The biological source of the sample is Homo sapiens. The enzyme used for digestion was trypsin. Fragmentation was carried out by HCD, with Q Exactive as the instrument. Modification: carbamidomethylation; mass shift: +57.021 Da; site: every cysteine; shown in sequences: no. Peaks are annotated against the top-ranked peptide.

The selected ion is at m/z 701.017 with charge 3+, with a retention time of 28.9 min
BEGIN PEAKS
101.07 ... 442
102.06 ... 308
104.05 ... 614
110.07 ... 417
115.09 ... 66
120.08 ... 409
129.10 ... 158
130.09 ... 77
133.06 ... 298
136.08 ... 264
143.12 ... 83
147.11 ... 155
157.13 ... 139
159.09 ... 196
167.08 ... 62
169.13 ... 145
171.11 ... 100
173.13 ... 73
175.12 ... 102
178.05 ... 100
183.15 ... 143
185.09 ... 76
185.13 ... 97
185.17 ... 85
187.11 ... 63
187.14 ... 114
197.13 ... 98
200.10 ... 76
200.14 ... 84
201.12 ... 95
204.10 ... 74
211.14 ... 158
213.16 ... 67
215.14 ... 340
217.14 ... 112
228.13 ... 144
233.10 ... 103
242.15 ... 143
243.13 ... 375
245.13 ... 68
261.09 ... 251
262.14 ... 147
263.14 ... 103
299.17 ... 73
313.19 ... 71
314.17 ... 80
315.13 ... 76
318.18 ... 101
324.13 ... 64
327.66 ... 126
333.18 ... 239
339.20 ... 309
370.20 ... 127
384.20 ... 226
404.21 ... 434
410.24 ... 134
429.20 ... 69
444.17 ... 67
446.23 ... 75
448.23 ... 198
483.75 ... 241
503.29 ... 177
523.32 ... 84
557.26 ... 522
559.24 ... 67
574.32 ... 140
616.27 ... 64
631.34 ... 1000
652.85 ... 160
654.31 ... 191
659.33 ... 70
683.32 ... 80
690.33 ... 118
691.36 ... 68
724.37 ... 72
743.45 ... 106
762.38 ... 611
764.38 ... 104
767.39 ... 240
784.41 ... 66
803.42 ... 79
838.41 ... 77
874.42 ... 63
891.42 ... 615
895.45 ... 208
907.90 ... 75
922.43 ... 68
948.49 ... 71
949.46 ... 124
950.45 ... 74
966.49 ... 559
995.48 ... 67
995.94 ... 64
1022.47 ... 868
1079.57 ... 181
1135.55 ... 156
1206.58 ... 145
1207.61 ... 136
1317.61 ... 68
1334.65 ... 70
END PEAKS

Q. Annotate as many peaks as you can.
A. 147.11 [y1]; 262.14 [y2]; 333.18 [y3]; 404.21 [y4]; 503.29 [y5]; 574.32 [y6]; 631.34 [y7]; 762.38 [y8]; 891.42 [y9]; 1022.47 [y10]; 1135.55 [y11]; 1206.58 [y12]; 1334.65 [y13]; 724.37 [y14²⁺]; 243.13 [b2]; 314.17 [b3]; 429.20 [b4]; 557.26 [b5]; 654.31 [b6]; 767.39 [b7]; 895.45 [b8]; 966.49 [b9]; 1079.57 [b10]; 129.10 [y1-H2O]; 130.09 [y1-NH3]; 1317.61 [y13-NH3]; 764.38 [y15-NH3²⁺]; 948.49 [b9-H2O]; 949.46 [b9-NH3]; 215.14 [a2]; 143.12 [AV-CO internal]; 157.13 [AI-CO internal]; 171.11 [AV internal]; 183.15 [PL-CO internal]; 185.13 [AI internal]; 200.10 [QA internal]; 211.14 [PL internal]; 217.14 [IM-CO internal]; 228.13 [GAV internal]; 233.10 [ME-CO internal]; 242.15 [LQ internal]; 245.13 [IM internal]; 261.09 [ME internal]; 299.17 [GAVA internal]; 313.19 [LQA internal]; 315.13 [ADQ internal]; 339.20 [QPL internal]; 410.24 [PLQA internal]; 444.17 [EADQ internal]; 523.32 [PLQAI internal]; 101.07 [immonium Q]; 102.06 [immonium E]; 104.05 [immonium M]

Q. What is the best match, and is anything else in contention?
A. LEADQPLQAIMEMGAVAADK
ID confidence: almost certain, 99%

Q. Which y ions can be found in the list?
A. y1, y2, y3, y4, y5, y6, y7, y8, y9, y10, y11, y12, y13 and y14.

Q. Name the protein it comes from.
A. BAG family molecular chaperone regulator 3 (BAG3, O95817), residues 515 to 534.